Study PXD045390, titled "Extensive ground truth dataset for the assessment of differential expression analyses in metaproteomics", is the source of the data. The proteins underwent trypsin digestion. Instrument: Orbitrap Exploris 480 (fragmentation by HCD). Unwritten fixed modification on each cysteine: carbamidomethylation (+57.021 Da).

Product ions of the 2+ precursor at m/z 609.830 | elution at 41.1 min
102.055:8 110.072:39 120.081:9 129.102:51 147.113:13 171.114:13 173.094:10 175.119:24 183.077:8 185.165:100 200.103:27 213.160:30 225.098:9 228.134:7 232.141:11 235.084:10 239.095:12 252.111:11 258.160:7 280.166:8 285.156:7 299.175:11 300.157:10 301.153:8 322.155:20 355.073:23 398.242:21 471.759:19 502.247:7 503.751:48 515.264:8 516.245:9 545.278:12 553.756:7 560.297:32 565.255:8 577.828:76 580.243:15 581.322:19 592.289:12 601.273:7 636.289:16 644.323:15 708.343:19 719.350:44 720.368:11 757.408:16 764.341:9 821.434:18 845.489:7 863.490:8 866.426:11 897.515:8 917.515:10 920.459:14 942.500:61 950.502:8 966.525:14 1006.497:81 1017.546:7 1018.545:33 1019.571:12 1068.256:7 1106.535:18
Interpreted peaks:
y1: 175.119
y2: 322.155
y4: 580.243
y5: 708.343
y6: 821.434
y9: 1006.497
y9++: 503.751
y10++: 560.297
b2: 213.160
b5: 398.242
b9: 897.515
y4-CH4SO: 516.245
y9-CH4SO: 942.500
a2: 185.165
parent-CH4SO++: 577.828
internal IGG: 228.134
imm(E): 102.055
Assignment: VIGGALKEEM(ox)R (0.99)
Calculated mass: 1217.6438 Da
Residues the ladder does not order: G3-A5